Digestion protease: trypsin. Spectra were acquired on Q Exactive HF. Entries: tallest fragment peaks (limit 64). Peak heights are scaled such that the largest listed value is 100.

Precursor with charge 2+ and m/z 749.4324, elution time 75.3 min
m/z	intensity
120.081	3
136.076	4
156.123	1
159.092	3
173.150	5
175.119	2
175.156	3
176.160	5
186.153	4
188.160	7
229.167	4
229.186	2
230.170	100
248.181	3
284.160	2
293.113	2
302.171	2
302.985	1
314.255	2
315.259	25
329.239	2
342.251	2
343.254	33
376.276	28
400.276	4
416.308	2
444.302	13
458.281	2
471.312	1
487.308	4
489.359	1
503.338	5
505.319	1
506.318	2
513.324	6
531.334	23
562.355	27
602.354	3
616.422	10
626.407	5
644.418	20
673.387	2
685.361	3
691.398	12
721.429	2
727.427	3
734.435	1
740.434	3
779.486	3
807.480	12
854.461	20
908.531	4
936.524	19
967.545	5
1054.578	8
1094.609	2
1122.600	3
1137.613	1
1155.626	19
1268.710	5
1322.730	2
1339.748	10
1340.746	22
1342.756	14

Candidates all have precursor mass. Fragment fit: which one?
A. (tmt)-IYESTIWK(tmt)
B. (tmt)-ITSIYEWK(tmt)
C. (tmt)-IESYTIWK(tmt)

B: (tmt)-ITSIYEWK(tmt). A count of matched b and y ions gives 7 for A, 14 for B and 6 for C.

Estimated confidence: 0.99
Peak assignments: 136.076: imm(Y) | 159.092: imm(W) | 230.170: cleaved tag | 284.160: internal TSI-H2O | 293.113: internal YE | 302.171: internal TSI | 315.259: a1 | 343.254: b1 | 376.276: y1 | 416.308: a2 | 444.302: b2 | 503.338: a3 | 513.324: b3-H2O | 531.334: b3 | 562.355: y2 | 616.422: a4 | 626.407: b4-H2O | 644.418: b4 | 673.387: y3-H2O | 691.398: y3 | 740.434: p-H2O++ | 779.486: a5 | 807.480: b5 | 854.461: y4 | 908.531: a6 | 936.524: b6 | 967.545: y5 | 1054.578: y6 | 1094.609: a7 | 1122.600: b7 | 1137.613: y7-H2O | 1155.626: y7